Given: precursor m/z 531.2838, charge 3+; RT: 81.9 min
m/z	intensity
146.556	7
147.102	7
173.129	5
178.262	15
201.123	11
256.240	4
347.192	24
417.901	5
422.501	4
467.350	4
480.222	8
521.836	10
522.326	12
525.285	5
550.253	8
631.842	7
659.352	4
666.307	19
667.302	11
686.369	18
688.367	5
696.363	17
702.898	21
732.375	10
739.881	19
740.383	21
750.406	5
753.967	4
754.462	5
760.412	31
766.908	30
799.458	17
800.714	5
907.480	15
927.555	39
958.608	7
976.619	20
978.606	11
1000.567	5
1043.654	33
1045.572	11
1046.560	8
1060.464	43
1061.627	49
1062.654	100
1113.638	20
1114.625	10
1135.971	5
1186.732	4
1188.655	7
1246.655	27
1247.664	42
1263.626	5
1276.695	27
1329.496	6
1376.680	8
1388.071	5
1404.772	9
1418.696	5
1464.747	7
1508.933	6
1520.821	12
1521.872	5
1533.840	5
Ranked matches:
1. LSEEPILKWYKDA - 0.99
Modifications: none | Formula: C75H114N16O22 | Calculated monoisotopic mass: 1590.8294 Da | Error: +0.1 ppm | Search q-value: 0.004 | Taxon: Homo sapiens | Observed mass: 1590.830 Da | Order taken from the database: E4-I6
Fragment matches:
ion	m/z
a2	173.129
b2	201.123
c3	347.192
z4	480.222
precursor-18^3	525.285
y10^2	631.842
z5	666.307
c6	686.369
y11^2	696.363
c11^2	702.898
y12^2	739.881
y12^2 isotope	740.383
c12^2	760.412
c7	799.458
z7	907.480
c8	927.555
c9	1113.638
z10	1246.655
z10+1	1247.664
c10	1276.695
c11	1404.772

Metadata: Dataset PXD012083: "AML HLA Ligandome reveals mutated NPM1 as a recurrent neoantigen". Material from Homo sapiens was analysed. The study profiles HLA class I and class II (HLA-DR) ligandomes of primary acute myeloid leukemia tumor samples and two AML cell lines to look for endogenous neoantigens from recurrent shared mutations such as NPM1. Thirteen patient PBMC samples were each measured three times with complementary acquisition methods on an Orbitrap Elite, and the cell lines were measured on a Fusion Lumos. Data were acquired on peptides that had not been treated with a protease. The spectra were recorded with EThcD fragmentation.